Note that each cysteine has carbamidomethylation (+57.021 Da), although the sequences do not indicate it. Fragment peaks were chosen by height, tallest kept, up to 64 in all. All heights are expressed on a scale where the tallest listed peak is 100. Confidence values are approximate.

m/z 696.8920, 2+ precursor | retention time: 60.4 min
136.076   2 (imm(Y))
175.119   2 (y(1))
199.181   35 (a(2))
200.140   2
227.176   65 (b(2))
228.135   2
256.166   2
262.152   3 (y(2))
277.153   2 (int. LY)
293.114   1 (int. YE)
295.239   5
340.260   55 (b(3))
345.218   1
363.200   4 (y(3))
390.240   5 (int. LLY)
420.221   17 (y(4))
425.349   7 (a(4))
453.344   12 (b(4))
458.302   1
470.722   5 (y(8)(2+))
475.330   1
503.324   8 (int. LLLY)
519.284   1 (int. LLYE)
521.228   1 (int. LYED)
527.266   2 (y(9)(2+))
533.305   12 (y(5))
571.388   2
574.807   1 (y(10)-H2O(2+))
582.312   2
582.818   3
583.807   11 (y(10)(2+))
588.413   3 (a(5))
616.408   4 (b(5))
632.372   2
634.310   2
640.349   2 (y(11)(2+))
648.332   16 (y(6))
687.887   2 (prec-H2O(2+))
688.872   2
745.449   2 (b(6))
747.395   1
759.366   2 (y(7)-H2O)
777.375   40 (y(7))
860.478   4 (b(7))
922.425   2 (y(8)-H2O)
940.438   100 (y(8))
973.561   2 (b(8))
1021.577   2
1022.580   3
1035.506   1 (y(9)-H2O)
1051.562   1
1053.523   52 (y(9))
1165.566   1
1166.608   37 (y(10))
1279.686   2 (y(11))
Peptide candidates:
1) LLLLYEDIGTSR - 99%
Modifications: none | Formula: C63H105N15O20 | Bond coverage: 11 of 11 | Protein's organism: Homo sapiens | Order taken from the database: none

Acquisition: Taxonomy: Homo sapiens. Fragmentation method: HCD.